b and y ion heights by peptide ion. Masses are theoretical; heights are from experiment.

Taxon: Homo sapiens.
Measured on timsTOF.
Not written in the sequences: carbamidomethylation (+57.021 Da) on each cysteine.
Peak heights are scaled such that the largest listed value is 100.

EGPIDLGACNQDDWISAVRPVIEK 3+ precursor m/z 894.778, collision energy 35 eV
	276.155   39 [y2]
	284.124   62 [b3]
	371.235   100 [y6^2]
	397.208   32 [b4]
	499.803   79 [y9^2]
	512.235   76 [b5]
	556.345   50 [y10^2]
	585.361   60 [y5]
	625.319   22 [b6]
	649.385   53 [y11^2]
	682.341   39 [b7]
	706.898   52 [y12^2]
	741.462   29 [y6]
	753.378   42 [b8]
	764.412   50 [y13^2]
	828.441   37 [y14^2]
	885.463   55 [y15^2]
	911.567   52 [y8]
	913.408   29 [b9]
	965.478   52 [y16^2]
	998.599   32 [y9]
	1000.997   43 [y17^2]
	1029.507   70 [y18^2]
	1086.049   49 [y19^2]
	1143.563   35 [y20^2]
	1155.510   21 [b11]
	1200.105   47 [y21^2]
	1204.089   83 [b22^2]
	1297.763   16 [y11]
	1385.564   23 [b13]
	1412.790   35 [y12]
	1571.643   16 [b14]

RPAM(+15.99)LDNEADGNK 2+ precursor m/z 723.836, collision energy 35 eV
	318.177   96 [y3]
	433.204   77 [y4]
	504.241   100 [y5]
	747.327   84 [y7]
	814.388   69 [b7]
	975.438   91 [y9]
	1014.467   54 [b9]
	1186.516   49 [b11]

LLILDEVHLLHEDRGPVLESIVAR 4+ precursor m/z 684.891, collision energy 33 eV
	227.175   54 [b2]
	340.259   43 [b3]
	453.344   20 [b4]
	458.309   43 [y4]
	545.341   35 [y5]
	598.859   48 [y11^2]
	656.373   33 [y12^2]
	697.413   33 [b6]
	720.894   37 [y13^2]
	787.467   25 [y7]
	789.423   25 [y14^2]
	845.965   96 [y15^2]
	902.507   100 [y16^2]
	933.540   55 [b8]
	971.037   74 [y17^2]
	1020.571   52 [y18^2]
	1040.610   40 [y10]
	1085.092   66 [y19^2]
	1096.607   20 [b19^2]
	1142.606   34 [y20^2]
	1199.148   38 [y21^2]

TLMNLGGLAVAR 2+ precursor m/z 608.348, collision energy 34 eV
	215.139   3 [b2]
	246.156   3 [y2]
	345.224   5 [y3]
	346.180   4 [b3]
	416.262   6 [y4]
	460.222   11 [b4]
	529.346   5 [y5]
	573.307   8 [b5]
	586.367   23 [y6]
	630.328   1 [b6]
	643.389   100 [y7]
	687.349   1 [b7]
	756.473   40 [y8]
	800.433   1 [b8]
	870.516   56 [y9]
	871.471   1 [b9]
	970.539   1 [b10]
	1001.556   46 [y10]
	1041.576   1 [b11]
	1114.640   1 [y11]

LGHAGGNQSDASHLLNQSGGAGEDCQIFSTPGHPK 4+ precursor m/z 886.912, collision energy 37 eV
	308.172   44 [b3]
	379.209   85 [b4]
	381.224   73 [y3]
	435.727   100 [y8^2]
	492.269   20 [y9^2]
	504.728   38 [b11^2]
	535.299   33 [y5]
	548.244   54 [b12^2]
	556.298   81 [y10^2]
	607.295   56 [b7]
	616.774   27 [b13^2]
	636.346   53 [y6]
	673.316   56 [b14^2]
	693.827   71 [y12^2]
	723.378   77 [y7]
	786.859   37 [y14^2]
	786.879   42 [b16^2]
	850.909   27 [b17^2]
	870.447   56 [y8]
	879.399   78 [y17^2]
	894.425   48 [b18^2]
	922.915   57 [y18^2]
	922.935   54 [b19^2]
	951.446   75 [b20^2]
	983.531   40 [y9]
	986.965   43 [b21^2]
	1015.475   41 [b22^2]
	1043.966   55 [y20^2]
	1079.997   59 [b23^2]
	1095.481   79 [b12]
	1111.589   56 [y10]
	1137.510   48 [b24^2]
	1157.050   88 [y22^2]
	1217.526   45 [b25^2]
	1281.555   53 [b26^2]
	1338.097   58 [b27^2]
	1386.647   44 [y12]
	1405.644   43 [y27^2]
	1411.631   34 [b28^2]

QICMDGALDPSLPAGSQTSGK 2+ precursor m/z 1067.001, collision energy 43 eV
	648.248   100 [b5]
	832.416   83 [y9]
	889.391   81 [b8]
	1004.418   63 [b9]
	1129.585   67 [y12]
	1244.612   29 [y13]
	1357.696   100 [y14]

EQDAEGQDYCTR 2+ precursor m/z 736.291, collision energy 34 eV
	276.167   13 [y2]
	373.135   21 [b3]
	436.197   22 [y3]
	444.173   16 [b4]
	573.215   18 [b5]
	599.261   18 [y4]
	630.237   45 [b6]
	714.288   21 [y5]
	758.295   28 [b7]
	842.346   27 [y6]
	899.368   100 [y7]
	1028.410   20 [y8]
	1036.385   15 [b9]
	1099.447   27 [y9]
	1196.416   14 [b10]
	1214.474   11 [y10]
	1297.464   14 [b11]

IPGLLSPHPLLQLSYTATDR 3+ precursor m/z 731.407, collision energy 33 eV
	211.144   16 [b2]
	268.166   14 [b3]
	290.146   13 [y2]
	381.250   13 [b4]
	391.194   6 [y3]
	407.190   15 [y7^2]
	408.242   22 [b8^2]
	456.769   14 [b9^2]
	462.231   25 [y4]
	463.733   12 [y8^2]
	494.334   21 [b5]
	513.311   44 [b10^2]
	527.762   25 [y9^2]
	563.278   61 [y5]
	569.853   52 [b11^2]
	581.366   14 [b6]
	584.304   10 [y10^2]
	633.882   45 [b12^2]
	678.419   10 [b7]
	689.372   49 [y12^2]
	690.424   48 [b13^2]
	726.342   38 [y6]
	733.940   16 [b14^2]
	757.902   12 [y13^2]
	806.428   16 [y14^2]
	813.374   100 [y7]
	815.472   25 [b15^2]
	815.477   48 [b8]
	849.944   48 [y15^2]
	865.996   7 [b16^2]
	901.514   10 [b17^2]
	906.486   29 [y16^2]
	912.530   3 [b9]
	926.458   38 [y8]
	952.038   5 [b18^2]
	963.028   9 [y17^2]
	991.539   76 [y18^2]
	1009.552   7 [b19^2]
	1025.614   12 [b10]
	1040.065   43 [y19^2]
	1054.516   19 [y9]
	1138.698   13 [b11]
	1167.600   8 [y10]
	1266.757   8 [b12]
	1280.684   5 [y11]
	1377.737   4 [y12]
	1379.841   6 [b13]

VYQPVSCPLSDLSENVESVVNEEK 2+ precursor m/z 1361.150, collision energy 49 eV
	391.198   26 [b3]
	519.241   49 [y4]
	587.319   41 [b5]
	674.351   37 [b6]
	804.410   50 [y7]
	834.381   68 [b7]
	933.452   32 [y8]
	1032.521   58 [y9]
	1044.518   23 [b9]
	1362.638   100 [y12]
	1575.736   47 [b14]
	1590.749   25 [y14]

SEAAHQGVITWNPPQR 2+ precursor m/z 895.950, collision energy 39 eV
	496.215   49 [b5]
	497.283   33 [y4]
	611.326   38 [y5]
	624.274   33 [b6]
	681.295   79 [b7]
	893.448   31 [b9]
	898.453   100 [y7]
	994.495   37 [b10]
	1180.575   40 [b11]
	1391.670   33 [b13]

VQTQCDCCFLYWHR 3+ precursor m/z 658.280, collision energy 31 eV
	228.134   20 [b2]
	312.178   48 [y2]
	329.182   28 [b3]
	331.164   46 [y4^2]
	387.706   35 [y5^2]
	457.241   19 [b4]
	498.257   57 [y3]
	541.255   20 [y7^2]
	617.271   18 [b5]
	621.271   38 [y8^2]
	661.320   53 [y4]
	678.784   46 [y9^2]
	732.298   37 [b6]
	758.800   48 [y10^2]
	774.405   64 [y5]
	822.829   9 [y11^2]
	873.353   100 [y12^2]
	892.329   24 [b7]
	921.473   68 [y6]
	937.382   20 [y13^2]
	1052.359   42 [b8]
	1081.504   21 [y7]
	1199.428   17 [b9]
	1241.534   16 [y8]
	1312.512   10 [b10]
	1356.561   24 [y9]
	1516.592   17 [y10]